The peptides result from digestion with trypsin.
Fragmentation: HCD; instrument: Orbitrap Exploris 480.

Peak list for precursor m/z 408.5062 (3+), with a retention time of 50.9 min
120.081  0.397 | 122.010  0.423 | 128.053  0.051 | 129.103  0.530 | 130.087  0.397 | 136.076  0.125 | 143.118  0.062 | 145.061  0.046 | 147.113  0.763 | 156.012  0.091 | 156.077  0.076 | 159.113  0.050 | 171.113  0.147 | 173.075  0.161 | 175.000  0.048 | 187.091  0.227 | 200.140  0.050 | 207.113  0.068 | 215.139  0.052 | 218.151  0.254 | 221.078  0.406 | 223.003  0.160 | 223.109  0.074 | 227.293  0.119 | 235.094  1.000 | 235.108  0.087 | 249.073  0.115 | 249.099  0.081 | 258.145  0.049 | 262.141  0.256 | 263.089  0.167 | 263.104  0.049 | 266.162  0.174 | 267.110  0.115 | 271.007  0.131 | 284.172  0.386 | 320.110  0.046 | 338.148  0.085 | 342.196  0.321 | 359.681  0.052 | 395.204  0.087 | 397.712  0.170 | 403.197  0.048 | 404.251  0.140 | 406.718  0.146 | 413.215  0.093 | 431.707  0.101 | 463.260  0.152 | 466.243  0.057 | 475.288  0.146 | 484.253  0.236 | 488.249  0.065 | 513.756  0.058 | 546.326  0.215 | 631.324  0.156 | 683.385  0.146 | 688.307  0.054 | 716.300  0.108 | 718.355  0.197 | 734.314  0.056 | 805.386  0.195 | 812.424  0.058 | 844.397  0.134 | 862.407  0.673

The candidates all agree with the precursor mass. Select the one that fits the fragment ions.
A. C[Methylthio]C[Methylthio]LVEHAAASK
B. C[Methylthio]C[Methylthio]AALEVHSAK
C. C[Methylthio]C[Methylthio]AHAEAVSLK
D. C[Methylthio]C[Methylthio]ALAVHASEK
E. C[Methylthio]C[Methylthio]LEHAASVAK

C[Methylthio]C[Methylthio]LEHAASVAK, candidate E. The number of matched b and y ions is 4 for A, 3 for B, 2 for C, 2 for D and 11 for E.

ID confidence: 99%
Annotation:
* 122.010 = a1
* 129.103 = y1-H2O
* 130.087 = y1-NH3
* 147.113 = y1
* 159.113 = y3^2+
* 200.140 = y2-H2O
* 218.151 = y2
* 258.145 = internal-ASV
* 271.007 = a2
* 338.148 = internal-EHA
* 342.196 = y7^2+
* 397.712 = y8-H2O^2+
* 404.251 = y4
* 406.718 = y8^2+
* 463.260 = y9^2+
* 475.288 = y5
* 546.326 = y6
* 683.385 = y7
* 812.424 = y8